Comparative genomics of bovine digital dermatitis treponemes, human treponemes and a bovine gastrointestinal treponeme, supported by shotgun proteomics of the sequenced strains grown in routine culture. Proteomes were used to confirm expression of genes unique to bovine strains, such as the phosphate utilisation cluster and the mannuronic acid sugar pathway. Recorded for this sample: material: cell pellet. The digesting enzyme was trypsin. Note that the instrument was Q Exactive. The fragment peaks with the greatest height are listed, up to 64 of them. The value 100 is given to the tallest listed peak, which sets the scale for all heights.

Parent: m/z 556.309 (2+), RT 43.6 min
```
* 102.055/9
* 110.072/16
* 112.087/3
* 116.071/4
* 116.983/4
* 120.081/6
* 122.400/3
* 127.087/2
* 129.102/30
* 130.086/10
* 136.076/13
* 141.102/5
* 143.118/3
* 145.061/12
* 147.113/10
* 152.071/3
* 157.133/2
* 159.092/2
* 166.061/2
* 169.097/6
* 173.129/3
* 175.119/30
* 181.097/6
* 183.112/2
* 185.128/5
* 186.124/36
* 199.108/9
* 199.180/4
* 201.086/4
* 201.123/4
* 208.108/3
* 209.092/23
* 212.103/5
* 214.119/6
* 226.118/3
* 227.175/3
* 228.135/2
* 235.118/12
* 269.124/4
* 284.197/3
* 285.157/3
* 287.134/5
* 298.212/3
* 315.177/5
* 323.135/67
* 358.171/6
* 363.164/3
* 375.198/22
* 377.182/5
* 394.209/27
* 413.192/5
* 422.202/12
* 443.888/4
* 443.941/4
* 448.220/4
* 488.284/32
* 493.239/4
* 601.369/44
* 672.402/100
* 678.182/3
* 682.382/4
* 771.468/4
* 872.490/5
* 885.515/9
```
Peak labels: a1 at 102.055 | immonium R-NH3 at 112.087 | internal AL-CO at 157.133 | y1 at 175.119 | internal AL at 185.128 | internal NV-CO at 186.124 | a2 at 199.108 | internal LI-CO at 199.180 | internal AE at 201.086 | b2-H2O at 209.092 | internal PN at 212.103 | internal NV at 214.119 | internal LI at 227.175 | internal VAL at 284.197 | internal NVA at 285.157 | y2-NH3 at 287.134 | internal ALI at 298.212 | b3-H2O at 323.135 | y3-NH3 at 358.171 | y3 at 375.198 | b4-H2O at 422.202 | y4 at 488.284 | b5-H2O at 493.239 | y5 at 601.369 | y6 at 672.402 | y7 at 771.468 | y8 at 885.515
Match: EPNVALIAER
Posterior probability: 99%
Modified residues: none
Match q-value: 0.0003
Observed mass: 1110.603 Da
Stretches of unproven order: E1-P2, A8-E9